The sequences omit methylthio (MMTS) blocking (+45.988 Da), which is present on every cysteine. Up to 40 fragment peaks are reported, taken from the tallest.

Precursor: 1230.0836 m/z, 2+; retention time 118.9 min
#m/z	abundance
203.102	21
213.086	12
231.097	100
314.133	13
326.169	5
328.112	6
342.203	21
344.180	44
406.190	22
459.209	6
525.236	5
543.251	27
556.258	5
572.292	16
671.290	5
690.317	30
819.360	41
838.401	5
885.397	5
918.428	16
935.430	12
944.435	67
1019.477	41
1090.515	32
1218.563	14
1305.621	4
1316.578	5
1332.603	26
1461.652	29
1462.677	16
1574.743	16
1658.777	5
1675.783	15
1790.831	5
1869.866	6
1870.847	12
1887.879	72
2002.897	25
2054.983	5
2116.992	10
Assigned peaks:
* 406.19 = y4
* 543.25 = y5
* 690.32 = y6
* 819.36 = y7
* 918.43 = y8
* 1019.48 = y9
* 1090.52 = y10
* 1218.56 = y11
* 1332.60 = y12
* 1461.65 = y13
* 1574.74 = y14
* 1675.78 = y15
* 838.40 = y15^2+
* 1790.83 = y16
* 1887.88 = y17
* 944.44 = y17^2+
* 2002.90 = y18
* 231.10 = b2
* 344.18 = b3
* 572.29 = b5
* 525.24 = y5-H2O
* 1658.78 = y15-NH3
* 1869.87 = y17-H2O
* 1870.85 = y17-NH3
* 935.43 = y17-H2O^2+
* 213.09 = b2-H2O
* 326.17 = b3-H2O
* 203.10 = a2
* 314.13 = PDT internal
* 328.11 = DPD internal
* 342.20 = ILD internal
* 459.21 = DTLE internal
* 556.26 = PDTLE internal
Call: TEILDPDTLENQATVEFHSGDK (99%)
Modified residues: none | Elemental formula: C105H163N27O41 | Monoisotopic mass: 2458.1500 Da | Error: +1.1 ppm | Explained intensity: 94% | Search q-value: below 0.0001 | From protein: PHD finger protein 3 (PHF3, Q92576) | Organism: Homo sapiens | Measured neutral mass: 2458.153 Da

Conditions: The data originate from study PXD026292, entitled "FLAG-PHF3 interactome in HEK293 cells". Taxon: Homo sapiens. The sample: strain: HEK293T; material: cells (anti-FLAG immunoprecipitate); time: 48 h after transfection; extract: glycine eluate, trypsin digest. The sample was digested using trypsin. The fragmentation method was HCD, and the measurements were made on Q Exactive.